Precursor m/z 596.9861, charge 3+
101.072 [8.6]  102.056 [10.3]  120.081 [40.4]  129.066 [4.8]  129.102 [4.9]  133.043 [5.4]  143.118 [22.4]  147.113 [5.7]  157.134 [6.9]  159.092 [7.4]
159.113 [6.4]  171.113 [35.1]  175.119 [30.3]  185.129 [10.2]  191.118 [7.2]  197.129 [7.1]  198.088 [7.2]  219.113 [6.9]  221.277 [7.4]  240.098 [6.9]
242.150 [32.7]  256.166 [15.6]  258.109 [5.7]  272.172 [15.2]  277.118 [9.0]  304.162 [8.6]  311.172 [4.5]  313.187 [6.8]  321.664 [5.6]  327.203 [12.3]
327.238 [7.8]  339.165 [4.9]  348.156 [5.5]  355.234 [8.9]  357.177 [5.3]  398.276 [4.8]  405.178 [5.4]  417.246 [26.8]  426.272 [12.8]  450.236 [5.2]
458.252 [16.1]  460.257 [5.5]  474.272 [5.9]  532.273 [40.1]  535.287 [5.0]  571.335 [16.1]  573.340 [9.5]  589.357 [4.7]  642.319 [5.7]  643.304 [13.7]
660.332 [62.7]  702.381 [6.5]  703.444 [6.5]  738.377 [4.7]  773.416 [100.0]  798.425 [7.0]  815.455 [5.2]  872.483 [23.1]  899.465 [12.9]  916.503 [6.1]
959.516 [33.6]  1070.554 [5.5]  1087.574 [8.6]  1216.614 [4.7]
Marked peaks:
175.119,y_1+
304.162,y_2+
417.246,y_3+
532.273,y_4+
660.332,y_5+
773.416,y_6+
872.483,y_7+
959.516,y_8+
1087.574,y_9+
1216.614,y_10+
171.113,b_2+
242.150,b_3+
355.234,b_4+
426.272,b_5+
573.340,b_6+
702.381,b_7+
642.319,y_5-H2O+
643.304,y_5-NH3+
321.664,y_5-H2O++
1070.554,y_9-NH3+
535.287,y_9-H2O++
899.465,b_9-H2O+
143.118,a_2+
327.238,a_4+
398.276,a_5+
157.134,internal-AL-CO
185.129,internal-AL
191.118,internal-AF-CO
219.113,internal-AF
240.098,internal-EQ-H2O
256.166,internal-AAL
258.109,internal-EQ
277.118,internal-FE
327.203,internal-AALA
348.156,internal-AFE
357.177,internal-LQD
405.178,internal-FEQ
101.072,immonium Q
102.056,immonium E
120.081,immonium F
Matches:
* VAALAFEQSVLQDLER	99%
Mods: none; Formula: C79H129N21O26; Calculated mass: 1787.9418 Da; Precursor mass error: -3.0 ppm; Share of listed intensity explained: 80%; Backbone bonds with an ion: 14 of 15; Taxon: Homo sapiens; Neutral mass: 1787.936 Da; Residues the ladder does not order: V1-A2

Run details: organism=Homo sapiens. Sample details: material: kidney tissue; method: LC-MS/MS, Q Exactive HF. Digested with trypsin. Fragment ions were generated by HCD.